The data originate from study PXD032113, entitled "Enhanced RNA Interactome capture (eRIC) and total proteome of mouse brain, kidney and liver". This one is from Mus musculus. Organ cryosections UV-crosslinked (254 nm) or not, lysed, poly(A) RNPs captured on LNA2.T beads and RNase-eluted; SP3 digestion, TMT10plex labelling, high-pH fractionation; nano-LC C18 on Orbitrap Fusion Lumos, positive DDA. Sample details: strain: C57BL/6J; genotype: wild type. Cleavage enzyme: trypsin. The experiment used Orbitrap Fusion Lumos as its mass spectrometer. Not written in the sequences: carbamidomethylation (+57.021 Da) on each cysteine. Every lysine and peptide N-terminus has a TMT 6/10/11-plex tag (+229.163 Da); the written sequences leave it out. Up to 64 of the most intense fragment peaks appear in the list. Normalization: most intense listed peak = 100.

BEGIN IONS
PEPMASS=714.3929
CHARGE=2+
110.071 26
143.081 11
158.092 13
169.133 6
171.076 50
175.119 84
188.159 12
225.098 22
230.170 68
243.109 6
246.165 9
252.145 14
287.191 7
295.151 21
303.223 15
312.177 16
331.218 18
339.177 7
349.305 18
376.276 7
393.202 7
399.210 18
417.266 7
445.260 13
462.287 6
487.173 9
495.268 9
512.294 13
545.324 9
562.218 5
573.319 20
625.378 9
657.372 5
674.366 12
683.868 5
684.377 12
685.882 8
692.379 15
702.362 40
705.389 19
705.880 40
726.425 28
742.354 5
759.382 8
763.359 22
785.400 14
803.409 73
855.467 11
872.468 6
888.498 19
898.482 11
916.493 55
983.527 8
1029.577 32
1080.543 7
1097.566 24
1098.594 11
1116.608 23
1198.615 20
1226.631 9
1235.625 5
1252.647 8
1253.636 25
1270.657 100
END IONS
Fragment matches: {"175.119": "y(1)", "312.177": "y(2)", "399.210": "y(3)", "512.294": "y(4)", "625.378": "y(5)", "726.425": "y(6)", "855.467": "y(7)", "983.527": "y(8)", "1097.566": "y(9)", "331.218": "b(1)", "445.260": "b(2)", "573.319": "b(3)", "702.362": "b(4)", "803.409": "b(5)", "916.493": "b(6)", "1029.577": "b(7)", "1116.608": "b(8)", "158.092": "y(1)-NH3", "295.151": "y(2)-NH3", "495.268": "y(4)-NH3", "1080.543": "y(9)-NH3", "785.400": "b(5)-H2O", "898.482": "b(6)-H2O", "1098.594": "b(8)-H2O", "303.223": "a(1)", "417.266": "a(2)", "545.324": "a(3)", "674.366": "a(4)", "888.498": "a(6)", "705.389": "precursor-H2O^2", "705.880": "precursor-NH3^2", "225.098": "int. SH", "243.109": "int. NQ", "110.071": "H immonium", "230.170": "tag ion"}
Hits: {"TNQETIISHR": "99%"}
Formula: C57[13C]4H103N18[15N]O20
Calculated monoisotopic mass: 1426.7731 Da
Intensity explained: 66%
Protein match: Low-density lipoprotein receptor-related protein 2 (Lrp2, A2ARV4)
Species: Mus musculus
Precursor neutral mass: 1426.771 Da
Order taken from the database: none